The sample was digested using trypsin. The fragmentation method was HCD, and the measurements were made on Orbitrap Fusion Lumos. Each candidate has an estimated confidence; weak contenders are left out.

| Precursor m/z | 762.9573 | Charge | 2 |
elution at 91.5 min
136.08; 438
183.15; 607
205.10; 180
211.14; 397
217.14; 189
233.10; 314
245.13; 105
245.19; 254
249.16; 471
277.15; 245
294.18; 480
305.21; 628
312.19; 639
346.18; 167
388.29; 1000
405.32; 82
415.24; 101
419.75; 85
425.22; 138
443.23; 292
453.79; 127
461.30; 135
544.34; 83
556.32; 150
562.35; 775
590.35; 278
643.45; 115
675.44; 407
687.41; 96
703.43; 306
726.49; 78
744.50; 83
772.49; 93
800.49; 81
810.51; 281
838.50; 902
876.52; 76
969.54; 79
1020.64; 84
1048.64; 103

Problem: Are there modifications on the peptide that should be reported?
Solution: Yes. The peptide carries the following: a TMTpro tag on K4.

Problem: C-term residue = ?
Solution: L/I (leucine or isoleucine).

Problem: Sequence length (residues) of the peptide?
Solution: 10 residues.

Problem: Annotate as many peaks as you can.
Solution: 245.19 y2; 687.41 y6; 277.15 b2; 838.50 b4; 1048.64 b6; 249.16 a2; 810.51 a4; 1020.64 a6; 294.18 int. PIT-18; 312.19 int. PIT; 346.18 int. ITM; 443.23 int. PITM; 556.32 int. PITML; 643.45 int. K(tmtpro)PI; 675.44 int. LEK(tmtpro); 744.50 int. K(tmtpro)PIT; 772.49 int. LEK(tmtpro)P; 136.08 Imm-Y; 305.21 whole tag

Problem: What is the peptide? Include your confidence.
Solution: YLEK(tmtpro)PITMLL
Conf.: confident

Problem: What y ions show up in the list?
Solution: y2 and y6.

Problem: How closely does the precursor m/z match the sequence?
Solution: The theoretical value, m/z 762.9552, yields a relative error of +2.8 ppm.

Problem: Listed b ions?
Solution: b2, b4 and b6.